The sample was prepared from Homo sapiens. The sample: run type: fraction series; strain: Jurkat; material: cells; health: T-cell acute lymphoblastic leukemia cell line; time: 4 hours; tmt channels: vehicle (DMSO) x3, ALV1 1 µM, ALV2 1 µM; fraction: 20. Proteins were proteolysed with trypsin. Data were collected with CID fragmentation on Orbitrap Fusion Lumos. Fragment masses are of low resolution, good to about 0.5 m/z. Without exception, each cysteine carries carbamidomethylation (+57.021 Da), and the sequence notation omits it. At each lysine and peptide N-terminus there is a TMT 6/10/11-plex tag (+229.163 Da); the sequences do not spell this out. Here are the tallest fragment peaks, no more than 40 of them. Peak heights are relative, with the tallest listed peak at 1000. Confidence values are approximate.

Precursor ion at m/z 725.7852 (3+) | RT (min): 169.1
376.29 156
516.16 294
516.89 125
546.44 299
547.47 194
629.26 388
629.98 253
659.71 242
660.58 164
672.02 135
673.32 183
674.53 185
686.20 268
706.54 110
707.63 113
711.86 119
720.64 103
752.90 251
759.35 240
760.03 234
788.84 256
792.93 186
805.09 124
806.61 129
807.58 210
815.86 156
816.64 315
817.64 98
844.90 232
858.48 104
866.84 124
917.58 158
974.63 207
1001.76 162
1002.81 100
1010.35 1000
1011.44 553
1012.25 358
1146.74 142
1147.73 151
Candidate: NTVEKPELFLGLK 98%
Modifications: only the fixed ones | Molecular formula: C93[13C]12H174N19[15N]3O26 | Intensity explained: 24% | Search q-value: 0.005 | Source protein: Zinc finger C3H1 domain-containing protein (ZFC3H1, O60293) | Residues: 1075-1087 | Organism: Homo sapiens | Precursor neutral mass: 2174.334 Da | Residues the ladder does not order: N1-V3, K5-E7, G11-L12
What each peak is:
376.29 156 [y1]
516.16 294 [n/a]
516.89 125 [n/a]
546.44 299 [y3]
547.47 194 [n/a]
629.26 388 [b7^2+]
629.98 253 [n/a]
659.71 242 [y4]
660.58 164 [n/a]
672.02 135 [n/a]
673.32 183 [b4]
674.53 185 [n/a]
686.20 268 [n/a]
706.54 110 [n/a]
707.63 113 [n/a]
711.86 119 [n/a]
720.64 103 [n/a]
752.90 251 [n/a]
759.35 240 [b9^2+]
760.03 234 [n/a]
788.84 256 [n/a]
792.93 186 [n/a]
805.09 124 [n/a]
806.61 129 [y5]
807.58 210 [n/a]
815.86 156 [b10^2+]
816.64 315 [y10^2+]
817.64 98 [n/a]
844.90 232 [n/a]
858.48 104 [n/a]
866.84 124 [n/a]
917.58 158 [n/a]
974.63 207 [n/a]
1001.76 162 [n/a]
1002.81 100 [n/a]
1010.35 1000 [n/a]
1011.44 553 [n/a]
1012.25 358 [n/a]
1146.74 142 [n/a]
1147.73 151 [n/a]